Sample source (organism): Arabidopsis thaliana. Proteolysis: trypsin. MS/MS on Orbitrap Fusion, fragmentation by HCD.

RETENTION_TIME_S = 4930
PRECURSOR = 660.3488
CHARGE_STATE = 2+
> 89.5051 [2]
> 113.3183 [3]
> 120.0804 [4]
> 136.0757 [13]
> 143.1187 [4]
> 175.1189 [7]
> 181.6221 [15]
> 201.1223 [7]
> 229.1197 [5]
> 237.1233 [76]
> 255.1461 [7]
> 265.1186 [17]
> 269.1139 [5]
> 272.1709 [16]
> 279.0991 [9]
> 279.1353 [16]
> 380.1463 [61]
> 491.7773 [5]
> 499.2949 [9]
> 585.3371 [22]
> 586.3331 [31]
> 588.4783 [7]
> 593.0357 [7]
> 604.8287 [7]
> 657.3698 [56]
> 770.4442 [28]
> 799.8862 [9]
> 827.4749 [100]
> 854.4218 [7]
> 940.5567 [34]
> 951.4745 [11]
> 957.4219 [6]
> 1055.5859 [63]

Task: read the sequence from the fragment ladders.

The 2+ precursor ion, m/z 660.3488, has neutral mass 1318.683 Da.

y ladder as read from the C-terminus, with water plus a proton (19.018) as the base:
y1 175.1189: +156.1011 = R
y2 272.1709: +97.0520 = P
y4 499.2949: +227.1240 = a gap that fits A + R, or L/I + N, or Q + V (order open)
y5 586.3331: +87.0382 = S
y6 657.3698: +71.0367 = A
y7 770.4442: +113.0744 = L/I
y8 827.4749: +57.0307 = G
y9 940.5567: +113.0818 = L/I
y10 1055.5859: +115.0292 = D
What remains between the final y ion and the whole peptide (MH+)? 264.10 = a gap that fits T + Y (order open)

b fragments, read from the N-terminus, starting with one proton (1.007):
b2 265.1186: +264.1113 = a gap that fits T + Y (order open)
b3 380.1463: +115.0277 = D

Result: [264.1113]DLGLAS[227.1240]PR, incomplete where a mass is shown. L stands for leucine or isoleucine, which have the same mass.

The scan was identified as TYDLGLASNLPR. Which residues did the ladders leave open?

- TY: calculated 264.111, observed 264.1113
- NL: calculated 227.127, observed 227.1240
Whole peptide: calculated 1318.688 Da, measured 1318.683.

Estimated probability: 99%
Labelled peaks: imm Y at 136.0757, y1 at 175.1189, int(DL-CO) at 201.1223, int(DL) at 229.1197, a2 at 237.1233, y2-NH3 at 255.1461, b2 at 265.1186, y2 at 272.1709, int(YD) at 279.0991, b3 at 380.1463, y4 at 499.2949, y5 at 586.3331, y6 at 657.3698, y7 at 770.4442, y8 at 827.4749, y9 at 940.5567, y10 at 1055.5859